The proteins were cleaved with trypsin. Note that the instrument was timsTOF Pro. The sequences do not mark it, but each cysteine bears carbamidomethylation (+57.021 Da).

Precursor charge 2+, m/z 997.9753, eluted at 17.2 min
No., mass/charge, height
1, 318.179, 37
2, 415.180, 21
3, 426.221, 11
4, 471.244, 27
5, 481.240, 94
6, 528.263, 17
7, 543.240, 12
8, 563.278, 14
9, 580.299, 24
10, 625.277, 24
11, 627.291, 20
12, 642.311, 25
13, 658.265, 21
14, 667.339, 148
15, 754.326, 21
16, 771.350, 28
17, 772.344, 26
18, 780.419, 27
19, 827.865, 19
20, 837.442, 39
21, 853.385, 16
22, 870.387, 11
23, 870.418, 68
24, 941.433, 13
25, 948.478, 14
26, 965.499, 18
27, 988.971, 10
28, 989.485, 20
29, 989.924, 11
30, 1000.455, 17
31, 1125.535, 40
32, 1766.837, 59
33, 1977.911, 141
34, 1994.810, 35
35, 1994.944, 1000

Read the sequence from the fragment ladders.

The neutral mass calculated from the precursor m/z 997.9753 and charge 2+ is 1993.936 Da.

y ions read from the C-terminal end; the starting point is water plus a proton (19.018):
y? 318.179: +299.161 = possibly L/I + W
y? 481.240: +163.061 = Y
y? 580.299: +99.059 = V
y? 667.339: +87.040 = S
y? 780.419: +113.080 = L/I
y? 837.442: +57.023 = G
y? 965.499: +128.057 = Q
y? 1125.535: +160.036 = C(+57.02)
y? 1766.837: +641.302 = residues not identified by this step
Beyond the last y ion, up to the whole peptide (MH+): 228.11 = possibly D + L/I, or E + V, or M + P

The b-ion series, read from the N-terminus, with a start of 1.007 (one proton):
b? 471.244: +470.237 = residues not identified by this step
b? 528.263: +57.019 = G
b? 642.311: +114.048 = N
b? 771.350: +129.039 = E
b? 870.418: +99.068 = V

b 471.244 plus y 1766.837 differs from the neutral mass plus two protons by 242.13 = possibly E + L/I, or K + N

Putting the steps together: {228.11}{242.13}GNEVCQGLSVY{299.161}. This is not a full sequence. L = Leu or Ile.

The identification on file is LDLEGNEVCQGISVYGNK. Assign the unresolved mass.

228.11: LD, 228.111 by calculation
242.13: LE, 242.127 by calculation
299.161: GNK, 299.159 by calculation
The peptide's calculated mass is 1993.942 Da.

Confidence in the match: very high, 99%
Matched peaks:
- 318.179: y3
- 415.180: internal DLEG
- 471.244: b4
- 481.240: y4
- 528.263: b5
- 563.278: y10++
- 580.299: y5
- 625.277: b6-NH3
- 642.311: b6
- 667.339: y6
- 754.326: b7-NH3
- 771.350: b7
- 780.419: y7
- 837.442: y8
- 853.385: b8-NH3
- 870.418: b8
- 941.433: y17++
- 948.478: y9-NH3
- 965.499: y9
- 988.971: parent-H2O++
- 1125.535: y10
- 1766.837: y16
- 1994.944: parent